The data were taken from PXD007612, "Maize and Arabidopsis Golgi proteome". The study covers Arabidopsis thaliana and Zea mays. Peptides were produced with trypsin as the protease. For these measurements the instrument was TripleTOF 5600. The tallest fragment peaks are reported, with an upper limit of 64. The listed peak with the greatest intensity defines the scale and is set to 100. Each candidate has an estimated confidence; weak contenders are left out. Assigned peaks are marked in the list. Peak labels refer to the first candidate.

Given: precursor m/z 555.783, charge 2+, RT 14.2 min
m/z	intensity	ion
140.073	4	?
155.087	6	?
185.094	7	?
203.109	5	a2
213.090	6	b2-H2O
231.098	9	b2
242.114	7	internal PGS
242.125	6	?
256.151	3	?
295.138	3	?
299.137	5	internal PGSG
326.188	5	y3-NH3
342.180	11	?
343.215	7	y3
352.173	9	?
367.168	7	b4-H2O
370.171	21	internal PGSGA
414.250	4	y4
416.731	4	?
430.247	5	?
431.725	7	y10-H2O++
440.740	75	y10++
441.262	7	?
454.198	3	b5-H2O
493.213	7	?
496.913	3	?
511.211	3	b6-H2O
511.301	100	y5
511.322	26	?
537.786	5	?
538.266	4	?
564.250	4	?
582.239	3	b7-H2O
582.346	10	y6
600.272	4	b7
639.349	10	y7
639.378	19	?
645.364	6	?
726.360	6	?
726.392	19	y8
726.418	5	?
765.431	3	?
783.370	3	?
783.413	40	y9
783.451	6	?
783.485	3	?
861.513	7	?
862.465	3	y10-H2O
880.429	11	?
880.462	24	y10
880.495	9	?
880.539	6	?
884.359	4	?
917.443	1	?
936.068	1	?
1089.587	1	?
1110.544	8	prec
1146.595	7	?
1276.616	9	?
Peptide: ETPGSGAPAPAR (confident, 99%)
PTMs: none | Formula: C46H75N15O17 | Calculated mass: 1109.5465 Da | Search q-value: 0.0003